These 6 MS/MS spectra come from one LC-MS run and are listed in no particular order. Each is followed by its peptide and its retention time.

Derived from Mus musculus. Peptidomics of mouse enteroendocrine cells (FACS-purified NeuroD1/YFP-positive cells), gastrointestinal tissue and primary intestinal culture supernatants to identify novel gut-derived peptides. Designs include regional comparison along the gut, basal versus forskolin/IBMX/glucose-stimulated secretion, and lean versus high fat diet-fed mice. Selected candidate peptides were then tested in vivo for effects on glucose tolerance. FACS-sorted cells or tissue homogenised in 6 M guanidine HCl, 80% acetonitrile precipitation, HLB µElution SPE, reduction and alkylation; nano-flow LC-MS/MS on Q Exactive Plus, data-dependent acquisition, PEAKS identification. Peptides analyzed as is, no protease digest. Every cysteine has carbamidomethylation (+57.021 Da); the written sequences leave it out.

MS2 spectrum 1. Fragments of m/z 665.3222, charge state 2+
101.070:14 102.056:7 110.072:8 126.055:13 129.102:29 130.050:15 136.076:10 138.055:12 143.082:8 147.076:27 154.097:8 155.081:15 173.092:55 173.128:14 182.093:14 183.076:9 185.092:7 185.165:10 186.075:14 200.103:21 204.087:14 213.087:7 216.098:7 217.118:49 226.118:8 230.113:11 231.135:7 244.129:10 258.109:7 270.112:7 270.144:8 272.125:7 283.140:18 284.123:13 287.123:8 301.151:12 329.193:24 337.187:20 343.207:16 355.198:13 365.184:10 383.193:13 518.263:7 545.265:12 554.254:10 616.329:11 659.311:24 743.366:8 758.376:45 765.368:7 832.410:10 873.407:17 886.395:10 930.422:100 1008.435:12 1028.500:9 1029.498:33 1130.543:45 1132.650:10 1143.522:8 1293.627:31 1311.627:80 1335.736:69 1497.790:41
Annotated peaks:
- 173.092: y_2 +PG
- 329.193: y_3 +R
- 545.265: y_5 +TD
- 659.311: y_6 +N
- 758.376: y_7 +V
- 873.407: y_8 +D
- 930.422: y_9 +G
- 1029.498: y_10 +V
- 1130.543: y_11 +T
- 200.103: b_2 +QA
- 301.151: b_3 +T
- 155.081: y_2-H2O
- 182.093: b_2-H2O
- 183.076: b_2-NH3
- 283.140: b_3-H2O
- 284.123: b_3-NH3
- 383.193: b_4-NH3
- 554.254: b_6-H2O
- 101.070: a_1
- 272.125: int(VGD)
Top hit: QATVGDVNTDRPG
Match confidence: 99%
Close rivals: n/a
RT (min): 38.6

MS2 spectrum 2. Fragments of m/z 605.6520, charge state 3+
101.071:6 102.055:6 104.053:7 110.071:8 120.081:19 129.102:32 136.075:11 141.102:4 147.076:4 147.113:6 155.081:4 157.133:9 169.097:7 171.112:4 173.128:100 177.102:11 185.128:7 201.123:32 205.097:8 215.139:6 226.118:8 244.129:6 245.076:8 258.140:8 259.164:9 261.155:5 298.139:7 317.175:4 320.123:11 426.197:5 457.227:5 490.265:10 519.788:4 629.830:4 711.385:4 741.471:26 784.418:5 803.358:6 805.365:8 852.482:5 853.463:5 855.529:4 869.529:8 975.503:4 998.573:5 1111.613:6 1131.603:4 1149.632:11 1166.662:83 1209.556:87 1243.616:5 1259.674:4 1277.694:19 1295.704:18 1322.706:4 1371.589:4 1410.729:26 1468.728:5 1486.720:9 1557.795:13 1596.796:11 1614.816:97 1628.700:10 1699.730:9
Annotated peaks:
- 147.113: y_1 +K
- 261.155: y_2 +N
- 741.471: y_6
- 869.529: y_7 +Q
- 998.573: y_8 +E
- 1166.662: y_10 +PA
- 1295.704: y_11 +E
- 1410.729: y_12 +D
- 1557.795: y_13 +F
- 1614.816: y_14 +G
- 201.123: b_2 +SL
- 129.102: y_1-H2O
- 244.129: y_2-NH3
- 1149.632: y_10-NH3
- 1277.694: y_11-H2O
- 1596.796: y_14-H2O
- 173.128: a_2
- 141.102: int(PA-CO)
- 169.097: int(PA)
- 171.112: int(LG)
- 177.102: int(GF-CO)
- 205.097: int(GF)
- 226.118: int(QP)
- 245.076: int(DE)
- 298.139: int(EPA)
- 320.123: int(GFD)
- 426.197: int(PAEQ)
- 101.071: imm Q
- 102.055: imm E
- 120.081: imm F
Top hit: SLGFDEPAEQPVRKNK
Match confidence: 99%
Close rivals: n/a
RT (min): 60.2

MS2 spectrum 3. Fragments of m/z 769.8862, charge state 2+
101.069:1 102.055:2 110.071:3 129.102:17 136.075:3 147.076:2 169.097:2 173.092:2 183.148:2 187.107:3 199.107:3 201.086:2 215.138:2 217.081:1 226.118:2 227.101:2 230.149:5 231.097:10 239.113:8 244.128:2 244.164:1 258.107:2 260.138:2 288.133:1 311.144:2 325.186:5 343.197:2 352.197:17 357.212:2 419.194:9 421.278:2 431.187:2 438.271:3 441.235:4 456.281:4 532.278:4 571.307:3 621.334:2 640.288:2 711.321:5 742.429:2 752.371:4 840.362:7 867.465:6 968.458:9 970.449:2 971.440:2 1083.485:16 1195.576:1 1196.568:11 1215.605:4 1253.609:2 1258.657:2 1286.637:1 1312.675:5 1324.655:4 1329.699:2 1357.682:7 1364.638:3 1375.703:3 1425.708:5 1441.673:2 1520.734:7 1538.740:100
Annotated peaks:
- 640.288: y_5
- 711.321: y_6 +A
- 840.362: y_7 +E
- 968.458: y_8 +K
- 1083.485: y_9 +D
- 1196.568: y_10 +I
- 1324.655: y_11 +K
- 1425.708: y_12 +T
- 343.197: b_3 +[Acetyl]-ATK
- 456.281: b_4 +I
- 571.307: b_5 +D
- 1215.605: b_10
- 1286.637: b_11 +A
- 1357.682: b_12 +A
- 325.186: b_3-H2O
- 438.271: b_4-H2O
- 441.235: b_8-H2O 2+
- 187.107: a_2
- 1258.657: a_11
- 357.212: int(KID)
- 102.055: imm E
- 136.075: imm Y
Top hit: [Acetyl]-ATKIDKEACRAAY
Match confidence: 99%
Close rivals: n/a
RT (min): 55.0

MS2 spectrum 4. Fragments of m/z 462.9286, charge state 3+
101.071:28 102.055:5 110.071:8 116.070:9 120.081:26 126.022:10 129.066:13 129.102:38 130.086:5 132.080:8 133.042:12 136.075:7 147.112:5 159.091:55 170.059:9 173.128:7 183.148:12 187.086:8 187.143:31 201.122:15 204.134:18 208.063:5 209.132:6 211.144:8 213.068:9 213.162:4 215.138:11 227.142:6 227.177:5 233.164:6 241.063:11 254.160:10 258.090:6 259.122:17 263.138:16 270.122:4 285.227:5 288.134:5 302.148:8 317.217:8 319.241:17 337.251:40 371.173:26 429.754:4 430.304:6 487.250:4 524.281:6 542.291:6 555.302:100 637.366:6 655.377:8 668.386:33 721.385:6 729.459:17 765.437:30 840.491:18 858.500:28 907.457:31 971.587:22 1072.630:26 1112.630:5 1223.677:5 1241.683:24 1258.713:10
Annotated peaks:
- 147.112: y_1 +K
- 204.134: y_2 +G
- 317.217: y_3 +I
- 430.304: y_4 +L
- 729.459: y_7 +GNK
- 858.500: y_8 +E
- 429.754: y_8 2+
- 971.587: y_9 +I
- 1072.630: y_10 +T
- 1258.713: y_11 +W
- 129.066: b_2 +GA
- 129.102: y_1-H2O
- 130.086: y_1-NH3
- 840.491: y_8-H2O
- 1241.683: y_11-NH3
- 101.071: a_2
- 102.055: imm E
- 159.091: imm W
Top hit: GAWTIEGNKLIGK
Match confidence: 99%
Close rivals: n/a
RT (min): 64.1

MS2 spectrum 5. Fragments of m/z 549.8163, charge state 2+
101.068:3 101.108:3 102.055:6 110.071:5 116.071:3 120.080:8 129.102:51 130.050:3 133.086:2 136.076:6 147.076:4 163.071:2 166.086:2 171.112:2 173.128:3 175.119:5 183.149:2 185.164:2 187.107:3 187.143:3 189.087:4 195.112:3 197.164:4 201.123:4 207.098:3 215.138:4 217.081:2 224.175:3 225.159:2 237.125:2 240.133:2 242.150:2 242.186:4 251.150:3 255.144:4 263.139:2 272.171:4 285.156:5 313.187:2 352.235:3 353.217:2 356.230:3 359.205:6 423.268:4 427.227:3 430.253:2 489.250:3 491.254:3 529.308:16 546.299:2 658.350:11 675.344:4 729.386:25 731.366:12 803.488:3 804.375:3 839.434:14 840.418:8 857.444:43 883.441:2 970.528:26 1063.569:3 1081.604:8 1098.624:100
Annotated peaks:
- 175.119: y_1 +R
- 272.171: y_2 +P
- 359.205: y_3 +S
- 529.308: y_5 +GL
- 658.350: y_6 +E
- 729.386: y_7 +A
- 857.444: y_8 +Q
- 970.528: y_9 +L
- 242.186: b_2 +KL
- 255.144: y_2-NH3
- 839.434: y_8-H2O
- 840.418: y_8-NH3
- 224.175: b_2-H2O
- 225.159: b_2-NH3
- 352.235: b_3-H2O
- 353.217: b_3-NH3
- 423.268: b_4-H2O
- 101.108: a_1
- 1098.624: precursor
- 313.187: int(LQA)
- 102.055: imm E
Top hit: KLQAEGLSPR
Match confidence: 99%
Close rivals: n/a
RT (min): 54.2

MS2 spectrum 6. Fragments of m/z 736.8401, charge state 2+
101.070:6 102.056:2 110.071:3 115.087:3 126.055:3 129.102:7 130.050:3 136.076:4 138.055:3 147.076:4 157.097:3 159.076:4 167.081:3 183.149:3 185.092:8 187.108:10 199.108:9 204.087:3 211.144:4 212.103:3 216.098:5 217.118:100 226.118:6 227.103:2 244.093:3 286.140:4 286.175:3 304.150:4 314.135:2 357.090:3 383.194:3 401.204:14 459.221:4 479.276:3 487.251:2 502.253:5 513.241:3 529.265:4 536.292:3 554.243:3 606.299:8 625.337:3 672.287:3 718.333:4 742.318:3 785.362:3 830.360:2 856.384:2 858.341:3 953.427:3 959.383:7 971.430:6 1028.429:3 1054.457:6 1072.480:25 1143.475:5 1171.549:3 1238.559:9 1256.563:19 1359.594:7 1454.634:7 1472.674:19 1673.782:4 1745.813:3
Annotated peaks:
- 217.118: y_2 +PT
- 304.150: y_3 +S
- 401.204: y_4 +P
- 502.253: y_5 +T
- 1359.594: y_13
- 211.144: b_2 +IP
- 785.362: b_7
- 971.430: b_9 +AD
- 1072.480: b_10 +T
- 1256.563: b_12 +PS
- 102.056: y_1-H2O
- 199.108: y_2-H2O
- 286.140: y_3-H2O
- 383.194: y_4-H2O
- 953.427: b_9-H2O
- 1238.559: b_12-H2O
- 183.149: a_2
- 1472.674: precursor
- 157.097: int(PS-CO)
- 167.081: int(PS-H2O)
- 185.092: int(PS)
- 314.135: int(DTP)
- 672.287: int(PSKDED)
Top hit: IPSKDEDADTPSPT
Match confidence: 99%
Close rivals: n/a
RT (min): 38.2